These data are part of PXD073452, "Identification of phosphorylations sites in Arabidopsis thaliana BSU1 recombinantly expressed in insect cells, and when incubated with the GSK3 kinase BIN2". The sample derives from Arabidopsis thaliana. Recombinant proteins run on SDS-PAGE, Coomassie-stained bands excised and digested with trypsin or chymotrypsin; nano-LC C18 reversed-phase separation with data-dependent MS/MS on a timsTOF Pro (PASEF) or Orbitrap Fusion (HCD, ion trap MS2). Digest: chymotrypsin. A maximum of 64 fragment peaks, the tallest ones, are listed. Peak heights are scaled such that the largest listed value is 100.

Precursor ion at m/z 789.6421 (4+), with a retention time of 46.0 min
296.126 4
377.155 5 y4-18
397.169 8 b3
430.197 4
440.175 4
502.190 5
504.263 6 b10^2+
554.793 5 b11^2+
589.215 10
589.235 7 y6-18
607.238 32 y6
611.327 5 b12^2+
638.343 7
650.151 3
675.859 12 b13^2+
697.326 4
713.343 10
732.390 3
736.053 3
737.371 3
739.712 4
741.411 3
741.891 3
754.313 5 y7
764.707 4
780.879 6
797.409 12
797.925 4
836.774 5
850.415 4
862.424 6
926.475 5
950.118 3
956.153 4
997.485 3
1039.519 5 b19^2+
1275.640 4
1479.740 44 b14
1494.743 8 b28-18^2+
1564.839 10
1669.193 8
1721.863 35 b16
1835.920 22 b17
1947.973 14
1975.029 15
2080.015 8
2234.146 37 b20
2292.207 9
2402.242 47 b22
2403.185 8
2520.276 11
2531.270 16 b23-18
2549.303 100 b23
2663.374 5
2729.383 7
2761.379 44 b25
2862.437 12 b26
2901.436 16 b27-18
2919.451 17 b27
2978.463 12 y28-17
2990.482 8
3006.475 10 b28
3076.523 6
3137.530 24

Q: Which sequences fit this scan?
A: C[Carbamidomethyl]VHGGIGRAVTIEEIENIERPAFPDTGSM (99%)

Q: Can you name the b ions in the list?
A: b3, b10, b11, b12, b13, b14, b16, b17, b19, b20, b22, b23, b25, b26, b27 and b28.

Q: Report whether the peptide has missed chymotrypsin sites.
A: No site was missed.